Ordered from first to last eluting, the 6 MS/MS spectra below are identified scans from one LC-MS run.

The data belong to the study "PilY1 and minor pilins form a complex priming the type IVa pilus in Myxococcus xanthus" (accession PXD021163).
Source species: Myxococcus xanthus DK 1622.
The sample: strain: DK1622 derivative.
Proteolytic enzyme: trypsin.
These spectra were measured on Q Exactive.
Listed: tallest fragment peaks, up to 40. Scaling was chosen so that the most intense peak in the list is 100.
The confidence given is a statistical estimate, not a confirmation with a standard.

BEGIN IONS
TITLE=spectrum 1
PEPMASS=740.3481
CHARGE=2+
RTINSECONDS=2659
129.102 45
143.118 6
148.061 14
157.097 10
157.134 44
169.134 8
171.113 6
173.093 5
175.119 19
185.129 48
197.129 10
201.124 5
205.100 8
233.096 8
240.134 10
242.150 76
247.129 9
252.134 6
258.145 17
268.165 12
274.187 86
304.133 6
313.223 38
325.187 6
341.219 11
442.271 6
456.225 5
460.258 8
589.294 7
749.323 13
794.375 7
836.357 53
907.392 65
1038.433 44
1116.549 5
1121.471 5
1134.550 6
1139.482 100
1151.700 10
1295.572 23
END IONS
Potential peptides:
* ALGVTMASC[Carbamidomethyl]EADVR (confidence 99%)
Peak identities:
y1 +R 175.119
y2 +V 274.187
y5 +EAD 589.294
y6 +C[Carbamidomethyl] 749.323
y7 +S 836.357
y8 +A 907.392
y9 +M 1038.433
y10 +T 1139.482
y12 +GV 1295.572
b2 +AL 185.129
b3 +G 242.150
b4 +V 341.219
b5 +T 442.271
y10-H2O 1121.471
a2 157.134
a4 313.223
internal-GV-CO 129.102
internal-LG-CO 143.118
internal-GV 157.097
internal-LG 171.113
internal-VT 201.124
internal-TM-CO 205.100
internal-TM 233.096
internal-GVT-H2O 240.134
internal-GVT 258.145
internal-TMA 304.133

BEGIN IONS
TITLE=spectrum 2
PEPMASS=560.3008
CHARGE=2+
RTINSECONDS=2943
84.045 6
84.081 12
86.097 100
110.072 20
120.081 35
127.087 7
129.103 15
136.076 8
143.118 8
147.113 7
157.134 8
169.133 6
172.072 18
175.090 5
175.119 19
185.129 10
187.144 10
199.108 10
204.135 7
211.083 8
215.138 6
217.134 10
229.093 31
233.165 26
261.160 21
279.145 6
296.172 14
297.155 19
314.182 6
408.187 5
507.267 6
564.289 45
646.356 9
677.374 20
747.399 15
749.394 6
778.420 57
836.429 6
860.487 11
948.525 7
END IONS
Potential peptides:
* GNGITIGFNAR (confidence 99%)
Peak identities:
y1 +R 175.119
y4 +FNA 507.267
y5 +G 564.289
y6 +I 677.374
y7 +T 778.420
y9 +GI 948.525
b2 +GN 172.072
b3 +G 229.093
b3-H2O 211.083
internal-IT-CO 187.144
internal-IT 215.138
Imm-L/I 86.097
Imm-F 120.081

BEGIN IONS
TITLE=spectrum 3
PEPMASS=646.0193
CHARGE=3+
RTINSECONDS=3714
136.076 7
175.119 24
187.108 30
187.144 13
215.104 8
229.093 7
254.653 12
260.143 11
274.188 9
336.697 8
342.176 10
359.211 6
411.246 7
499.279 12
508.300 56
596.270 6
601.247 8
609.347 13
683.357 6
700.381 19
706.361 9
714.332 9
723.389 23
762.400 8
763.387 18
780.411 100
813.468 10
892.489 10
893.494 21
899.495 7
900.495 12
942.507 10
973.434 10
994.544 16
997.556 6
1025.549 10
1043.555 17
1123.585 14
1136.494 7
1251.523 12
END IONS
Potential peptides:
* MKVNNILETIGNTPHVR (confidence 99%)
Peak identities:
y1 +R 175.119
y2 +V 274.188
y3 +H 411.246
y4 +P 508.300
y4^2+ 254.653
y5 +T 609.347
y6 +N 723.389
y7 +G 780.411
y8 +I 893.494
y9 +T 994.544
y10 +E 1123.585
b2 +MK 260.143
b3 +V 359.211
b6 +NNI 700.381
b7 +L 813.468
b8 +E 942.507
b9 +T 1043.555
y6-NH3 706.361
y7-H2O 762.400
y7-NH3 763.387
b6-NH3 683.357
b9-H2O 1025.549
internal-NN 229.093
internal-NNI 342.176
Likely also present: DVMNEVDYC[Carbamidomethyl]VLC[Carbamidomethyl]HER (3+), giving b2 215.104, y4 601.247, y5 714.332, y7 973.434, y8 1136.494, y9 1251.523

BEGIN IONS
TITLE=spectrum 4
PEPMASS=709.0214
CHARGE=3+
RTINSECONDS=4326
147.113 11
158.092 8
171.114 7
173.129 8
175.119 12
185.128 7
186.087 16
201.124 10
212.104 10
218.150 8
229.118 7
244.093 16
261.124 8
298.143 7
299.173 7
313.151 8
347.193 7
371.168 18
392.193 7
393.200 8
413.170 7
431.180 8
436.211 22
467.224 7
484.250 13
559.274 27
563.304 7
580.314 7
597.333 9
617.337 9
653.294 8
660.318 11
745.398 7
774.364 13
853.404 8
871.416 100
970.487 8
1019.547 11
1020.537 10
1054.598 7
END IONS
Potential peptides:
* NANALLDSLDQVPNTPDAEK (confidence 99%)
Peak identities:
y1 +K 147.113
y3 +AE 347.193
y5 +PD 559.274
y6 +T 660.318
y7 +N 774.364
y8 +P 871.416
y8^2+ 436.211
y9 +V 970.487
b2 +NA 186.087
b4 +NA 371.168
b5 +L 484.250
b6 +L 597.333
y8-H2O 853.404
b5-NH3 467.224
b6-NH3 580.314
a2 158.092
internal-SL-CO 173.129
internal-AL 185.128
internal-SL 201.124
internal-PN 212.104
internal-LD 229.118
internal-DQ 244.093
internal-NAL 299.173
internal-PNT 313.151
internal-PDAE 413.170
internal-DSLD 431.180

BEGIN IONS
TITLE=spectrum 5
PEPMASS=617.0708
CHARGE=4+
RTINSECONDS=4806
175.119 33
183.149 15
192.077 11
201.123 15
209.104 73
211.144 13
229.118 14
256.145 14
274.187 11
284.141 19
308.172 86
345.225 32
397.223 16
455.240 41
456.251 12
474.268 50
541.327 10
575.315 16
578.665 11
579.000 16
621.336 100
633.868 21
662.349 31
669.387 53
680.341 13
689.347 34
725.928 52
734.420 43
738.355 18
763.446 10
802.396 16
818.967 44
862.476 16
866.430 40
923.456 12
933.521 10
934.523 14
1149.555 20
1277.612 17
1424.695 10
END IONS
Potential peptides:
* AHVFPADLGRPESPEQLFEAVR (confidence 99%)
Peak identities:
y1 +R 175.119
y2 +V 274.187
y3 +A 345.225
y4 +E 474.268
y5 +F 621.336
y6 +L 734.420
y7 +Q 862.476
b2 +AH 209.104
b3 +V 308.172
b4 +F 455.240
b7 +PAD 738.355
b13^2+ 689.347
b15^2+ +PE 802.396
b16^2+ +Q 866.430
b13-H2O^2+ 680.341
internal-DL-CO 201.123
internal-DL 229.118

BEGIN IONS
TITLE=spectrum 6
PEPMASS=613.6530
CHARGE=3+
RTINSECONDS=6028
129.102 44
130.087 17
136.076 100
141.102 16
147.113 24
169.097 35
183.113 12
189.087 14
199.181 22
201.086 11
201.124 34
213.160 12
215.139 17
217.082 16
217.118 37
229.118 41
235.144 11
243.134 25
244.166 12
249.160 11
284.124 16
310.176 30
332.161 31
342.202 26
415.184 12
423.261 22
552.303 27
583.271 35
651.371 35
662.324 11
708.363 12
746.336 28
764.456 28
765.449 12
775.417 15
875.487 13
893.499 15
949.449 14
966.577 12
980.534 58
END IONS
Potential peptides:
* VEGEPAYLSELVELYK (confidence 99%)
Peak identities:
y1 +K 147.113
y2 +Y 310.176
y3 +L 423.261
y4 +E 552.303
y5 +V 651.371
y6 +L 764.456
y7 +E 893.499
y8 +S 980.534
b2 +VE 229.118
b4 +GE 415.184
b6 +PA 583.271
b7 +Y 746.336
y1-H2O 129.102
y1-NH3 130.087
y7-H2O 875.487
a2 201.124
internal-PA-CO 141.102
internal-PA 169.097
internal-SE-CO 189.087
internal-LV 213.160
internal-EL-CO 215.139
internal-SE 217.082
internal-EL 243.134
internal-GEP 284.124
internal-PAY 332.161
internal-ELV 342.202
Imm-Y 136.076